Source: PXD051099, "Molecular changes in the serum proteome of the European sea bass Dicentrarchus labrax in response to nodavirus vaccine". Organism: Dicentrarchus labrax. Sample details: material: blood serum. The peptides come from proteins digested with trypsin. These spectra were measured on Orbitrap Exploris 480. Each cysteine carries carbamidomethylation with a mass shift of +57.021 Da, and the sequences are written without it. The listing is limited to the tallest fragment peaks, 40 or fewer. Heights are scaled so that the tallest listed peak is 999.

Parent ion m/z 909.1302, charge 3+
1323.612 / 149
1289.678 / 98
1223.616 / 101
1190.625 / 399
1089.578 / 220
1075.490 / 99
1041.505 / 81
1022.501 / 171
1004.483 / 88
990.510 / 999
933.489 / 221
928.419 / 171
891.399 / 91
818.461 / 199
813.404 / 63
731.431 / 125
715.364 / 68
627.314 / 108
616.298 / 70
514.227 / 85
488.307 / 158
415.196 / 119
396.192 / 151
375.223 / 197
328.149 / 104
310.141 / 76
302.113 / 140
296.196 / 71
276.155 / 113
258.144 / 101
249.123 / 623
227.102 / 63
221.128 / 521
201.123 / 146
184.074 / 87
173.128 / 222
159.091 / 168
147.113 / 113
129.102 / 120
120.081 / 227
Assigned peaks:
990.510 y10
249.123 b2
221.128 a2
1190.625 y12
120.081 imm. F
173.128 int(VT-CO)
933.489 y9
1089.578 y11
818.461 y8
375.223 y3
1022.501 b8
159.091 imm. W
488.307 y4
396.192 b3
1323.612 b10
201.123 int(VT)
302.113 int(WD)
731.431 y7
129.102 y1-H2O
415.196 int(IWD)
147.113 y1
276.155 y2
627.314 int(PETWI)
328.149 int(PET)
258.144 y2-H2O
891.399 b7-H2O
1004.483 b8-H2O
514.227 int(PETW)
310.141 int(PET-H2O)
227.102 int(PE)
Match: TFFPETWIWDLVTVGDSGSVIVEK [confident, 99%]
Modified residues: none; Monoisotopic mass: 2724.3687 Da; Mass error: +0.0 ppm; Matched intensity: 87%; Neutral mass: 2724.369 Da; Residues the ladder does not order: T1-F2, P4-I8, W9-D10, L11-V12, G18-V20